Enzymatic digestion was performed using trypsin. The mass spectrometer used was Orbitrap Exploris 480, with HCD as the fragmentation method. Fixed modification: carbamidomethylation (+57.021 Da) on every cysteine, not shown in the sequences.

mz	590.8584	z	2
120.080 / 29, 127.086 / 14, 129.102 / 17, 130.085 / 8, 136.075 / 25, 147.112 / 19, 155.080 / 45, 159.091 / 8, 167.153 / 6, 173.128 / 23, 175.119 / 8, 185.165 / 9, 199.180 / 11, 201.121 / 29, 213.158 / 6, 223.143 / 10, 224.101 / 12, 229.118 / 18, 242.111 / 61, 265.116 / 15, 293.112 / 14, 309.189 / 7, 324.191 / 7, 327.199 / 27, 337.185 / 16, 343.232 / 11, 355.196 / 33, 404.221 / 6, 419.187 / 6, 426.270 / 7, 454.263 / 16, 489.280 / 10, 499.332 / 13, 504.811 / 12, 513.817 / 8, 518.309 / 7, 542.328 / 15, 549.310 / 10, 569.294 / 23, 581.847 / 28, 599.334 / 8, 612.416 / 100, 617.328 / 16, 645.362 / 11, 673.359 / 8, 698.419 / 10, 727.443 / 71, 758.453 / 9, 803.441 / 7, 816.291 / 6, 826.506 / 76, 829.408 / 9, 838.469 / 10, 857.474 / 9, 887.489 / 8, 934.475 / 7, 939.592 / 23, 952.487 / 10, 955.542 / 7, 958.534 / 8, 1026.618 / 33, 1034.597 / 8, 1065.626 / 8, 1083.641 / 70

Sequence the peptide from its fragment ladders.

At charge 2+, a precursor m/z of 590.8584 gives a neutral mass of 1179.702 Da.

Here is the y series, read from the C-terminus and starting from water plus a proton (19.018):
y1 147.112: +128.094 = K
y3 343.232: +196.120 = possibly P + V
y4 499.332: +156.100 = R
y5 612.416: +113.084 = L/I
y6 727.443: +115.027 = D
y7 826.506: +99.063 = V
y8 939.592: +113.086 = L/I
y9 1026.618: +87.026 = S
y10 1083.641: +57.023 = G
Difference between MH+ and the last y ion: 97.07 = P

b ladder from the N-terminus, baseline proton = 1.007:
b2 155.080: +154.073 = possibly G + P
b3 242.111: +87.031 = S
b4 355.196: +113.085 = L/I
b5 454.263: +99.067 = V
b6 569.294: +115.031 = D
b8 838.469: +269.175 = possibly L/I + R
b10 1034.597: +196.128 = possibly P + V
From the last b ion up to MH+ less water: 128.10 = K

That gives PGSLVDLR[196.128 Da]K; these steps do not settle the rest. Leu and Ile weigh the same, so both are written L.

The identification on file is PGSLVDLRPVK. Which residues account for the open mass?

PV accounts for the 196.128 gap (calc. 196.121).
Whole peptide: calculated 1179.698 Da, measured 1179.702.

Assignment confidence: 0.99
Annotation: y1 (147.112); y3 (343.232); y4 (499.332); y5 (612.416); y6 (727.443); y7 (826.506); y8 (939.592); y9 (1026.618); y9 2+ (513.817); y10 (1083.641); y10 2+ (542.328); b2 (155.080); b3 (242.111); b4 (355.196); b5 (454.263); b6 (569.294); b8 (838.469); b10 (1034.597); y1-H2O (129.102); y1-NH3 (130.085); y9-H2O 2+ (504.811); y10-H2O (1065.626); b3-H2O (224.101); b4-H2O (337.185); a2 (127.086); a4 (327.199); a5 (426.270); parent-H2O 2+ (581.847); internal SL-CO (173.128); internal LV-CO (185.165); internal SL (201.121); internal LV (213.158); internal DL (229.118)